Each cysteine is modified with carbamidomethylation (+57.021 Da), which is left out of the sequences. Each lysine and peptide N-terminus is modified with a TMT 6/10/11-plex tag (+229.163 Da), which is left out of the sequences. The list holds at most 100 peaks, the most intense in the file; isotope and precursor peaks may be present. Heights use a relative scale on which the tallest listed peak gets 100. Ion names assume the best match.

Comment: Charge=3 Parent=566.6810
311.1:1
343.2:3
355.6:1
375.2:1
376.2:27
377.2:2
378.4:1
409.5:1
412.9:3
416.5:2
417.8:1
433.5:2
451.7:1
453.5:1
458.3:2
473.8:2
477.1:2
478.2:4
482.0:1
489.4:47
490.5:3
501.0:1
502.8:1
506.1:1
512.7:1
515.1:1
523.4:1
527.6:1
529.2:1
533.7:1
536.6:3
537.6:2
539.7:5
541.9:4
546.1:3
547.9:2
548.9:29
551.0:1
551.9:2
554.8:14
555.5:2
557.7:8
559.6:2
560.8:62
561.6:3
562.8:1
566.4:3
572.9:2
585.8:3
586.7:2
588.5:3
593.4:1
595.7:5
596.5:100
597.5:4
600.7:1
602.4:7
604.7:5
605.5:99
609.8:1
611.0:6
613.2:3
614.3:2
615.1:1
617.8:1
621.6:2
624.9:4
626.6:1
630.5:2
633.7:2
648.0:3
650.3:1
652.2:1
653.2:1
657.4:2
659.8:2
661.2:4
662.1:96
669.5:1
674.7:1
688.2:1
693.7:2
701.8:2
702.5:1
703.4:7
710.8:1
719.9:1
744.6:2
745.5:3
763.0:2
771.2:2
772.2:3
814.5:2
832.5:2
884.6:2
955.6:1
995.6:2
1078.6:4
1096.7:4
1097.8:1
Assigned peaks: 376.2 = y1 | 489.4 = y2 | 602.4 = y3 | 703.4 = y4 | 745.5 = b5 | 832.5 = b6 | 995.6 = b7 | 1096.7 = b8 | 548.9 = b8(2+) | 605.5 = b9(2+) | 662.1 = b10(2+) | 1078.6 = b8-H2O | 596.5 = b9-H2O(2+) or b4-H2O | 560.8 = precursor-H2O(3+) | 377.2 = y1 M+1 | 490.5 = y2 M+1 | 1097.8 = b8 M+1
Best candidate: VLTAMSYTILK
Reliability: confident, 99%
Mods: only the fixed ones | Explained intensity: 73% | Bonds covered: 6 of 10 | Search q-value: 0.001 | Measured neutral mass: 1697.021 Da | Residues the ladder does not order: V1-M5

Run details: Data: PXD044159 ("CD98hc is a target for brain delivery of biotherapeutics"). Sample from Homo sapiens. The proteins had been digested by trypsin. The spectra come from Orbitrap Fusion, and fragmentation was by CID. Low-resolution MS/MS; allow 0.5 m/z on fragment masses.